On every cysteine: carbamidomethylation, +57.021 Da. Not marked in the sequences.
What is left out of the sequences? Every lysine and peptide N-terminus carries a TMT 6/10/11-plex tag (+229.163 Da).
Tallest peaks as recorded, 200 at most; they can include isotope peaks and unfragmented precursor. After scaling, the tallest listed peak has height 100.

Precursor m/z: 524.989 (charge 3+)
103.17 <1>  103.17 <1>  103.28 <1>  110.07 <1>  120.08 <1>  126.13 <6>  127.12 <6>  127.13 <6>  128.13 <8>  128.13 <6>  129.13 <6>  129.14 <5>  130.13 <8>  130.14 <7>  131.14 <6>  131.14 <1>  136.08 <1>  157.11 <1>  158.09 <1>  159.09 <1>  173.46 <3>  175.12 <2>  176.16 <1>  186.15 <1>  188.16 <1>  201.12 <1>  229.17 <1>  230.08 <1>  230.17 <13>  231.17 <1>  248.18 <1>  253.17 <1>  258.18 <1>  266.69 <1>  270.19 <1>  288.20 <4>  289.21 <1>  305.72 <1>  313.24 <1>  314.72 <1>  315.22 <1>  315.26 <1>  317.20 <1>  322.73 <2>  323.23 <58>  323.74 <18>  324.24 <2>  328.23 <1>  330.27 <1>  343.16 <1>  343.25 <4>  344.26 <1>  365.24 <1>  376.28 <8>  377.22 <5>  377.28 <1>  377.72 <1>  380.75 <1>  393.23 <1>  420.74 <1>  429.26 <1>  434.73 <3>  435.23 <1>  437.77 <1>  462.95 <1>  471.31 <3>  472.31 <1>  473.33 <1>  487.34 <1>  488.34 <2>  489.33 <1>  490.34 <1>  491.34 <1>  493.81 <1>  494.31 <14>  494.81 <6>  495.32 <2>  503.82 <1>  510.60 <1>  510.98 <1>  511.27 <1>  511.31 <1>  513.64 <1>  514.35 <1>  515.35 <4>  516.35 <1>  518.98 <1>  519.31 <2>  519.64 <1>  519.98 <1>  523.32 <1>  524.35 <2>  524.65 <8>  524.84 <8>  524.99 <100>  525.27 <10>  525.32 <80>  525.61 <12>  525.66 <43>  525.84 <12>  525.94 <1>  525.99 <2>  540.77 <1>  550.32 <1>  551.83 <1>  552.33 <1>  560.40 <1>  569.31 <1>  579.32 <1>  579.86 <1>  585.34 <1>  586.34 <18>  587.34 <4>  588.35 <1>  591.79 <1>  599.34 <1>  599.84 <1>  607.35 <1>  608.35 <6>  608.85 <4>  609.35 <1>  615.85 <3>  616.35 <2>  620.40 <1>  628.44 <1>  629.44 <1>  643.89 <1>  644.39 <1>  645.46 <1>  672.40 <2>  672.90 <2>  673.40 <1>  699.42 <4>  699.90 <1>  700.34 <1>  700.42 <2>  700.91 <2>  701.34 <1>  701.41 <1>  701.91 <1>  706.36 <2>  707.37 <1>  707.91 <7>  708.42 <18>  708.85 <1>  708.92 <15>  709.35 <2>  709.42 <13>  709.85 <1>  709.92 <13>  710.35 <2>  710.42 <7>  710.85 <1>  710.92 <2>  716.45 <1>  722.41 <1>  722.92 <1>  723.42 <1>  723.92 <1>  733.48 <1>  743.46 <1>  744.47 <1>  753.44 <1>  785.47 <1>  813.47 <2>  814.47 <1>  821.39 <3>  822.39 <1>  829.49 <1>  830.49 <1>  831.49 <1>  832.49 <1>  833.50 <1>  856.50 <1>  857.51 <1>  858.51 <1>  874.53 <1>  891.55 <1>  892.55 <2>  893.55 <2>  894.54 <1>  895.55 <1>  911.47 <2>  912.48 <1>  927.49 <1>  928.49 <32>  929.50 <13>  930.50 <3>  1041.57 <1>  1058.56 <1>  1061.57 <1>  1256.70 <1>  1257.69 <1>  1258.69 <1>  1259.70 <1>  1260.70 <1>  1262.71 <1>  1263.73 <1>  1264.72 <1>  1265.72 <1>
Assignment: LQDLNDLRK
Match confidence: firm, 99%
Share of listed intensity explained: 69% | Bonds covered: 8 of 8 | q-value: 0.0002
What each peak is: 524.99 is precursor(3+) | 525.32 is precursor(3+)+i | 323.23 is y3(2+) | 525.66 is precursor(3+)+2i | 928.49 is b6 | 323.74 is y3(2+)+i | 586.34 is b3 | 494.31 is y6(2+) | 230.17 is cleaved tag | 929.50 is b6+i | 128.13 is reporter | 130.13 is reporter | 376.28 is y1 | 130.14 is reporter | 127.13 is reporter | 494.81 is y6(2+)+i | 129.13 is reporter | 131.14 is reporter | 126.13 is reporter | 128.13 is reporter | 127.12 is reporter | 129.14 is reporter | 587.34 is b3+i | 515.35 is y2-NH3 | 343.25 is b1 | 699.42 is b4 | 930.50 is b6+2i | 471.31 is b2 | 615.85 is y8(2+) | 525.99 is precursor(3+)+3i | 519.31 is precursor-NH3(3+) | 616.35 is y8(2+)+i | 495.32 is y6(2+)+2i | 813.47 is b5 | 911.47 is b6-NH3 | 324.24 is y3(2+)+2i | 857.51 is y5-NH3 | 743.46 is y4-NH3 | 628.44 is y3-NH3 | 315.26 is a1 | 519.64 is precursor-NH3(3+)+i | 314.72 is y3-NH3(2+) | 377.28 is y1+i | 266.69 is y2(2+) | 599.34 is b8(2+) | 551.83 is y7(2+) | 258.18 is y2-NH3(2+) | 607.35 is y8-NH3(2+) | 645.46 is y3 | 231.17 is cleaved tag+i | 380.75 is y4(2+) | 912.48 is b6-NH3+i | 270.19 is int(LR) | 552.33 is y7(2+)+i | 519.98 is precursor-NH3(3+)+2i | 814.47 is b5+i | 588.35 is b3+2i | 429.26 is y5-NH3(2+) | 516.35 is y2-NH3+i | 858.51 is y5-NH3+i | 599.84 is b8(2+)+i | 744.47 is y4-NH3+i | 518.98 is precursor-H2O(3+) | 1041.57 is b7 | 472.31 is b2+i | 437.77 is y5(2+) | 874.53 is y5 | 230.08 is int(ND) | 569.31 is b3-NH3 | 131.14 is reporter | 315.22 is y3-NH3(2+)+i | 629.44 is y3-NH3+i | 344.26 is b1+i | 785.47 is a5 | 343.16 is int(DLN)

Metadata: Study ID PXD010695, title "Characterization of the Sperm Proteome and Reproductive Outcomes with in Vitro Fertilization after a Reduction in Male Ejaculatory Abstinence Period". Sampled organism(s): Homo sapiens. Sample conditions: material: sperm from semen; clinical group: normal. Enzyme used for proteolysis: trypsin. These are HCD spectra acquired on Orbitrap Fusion.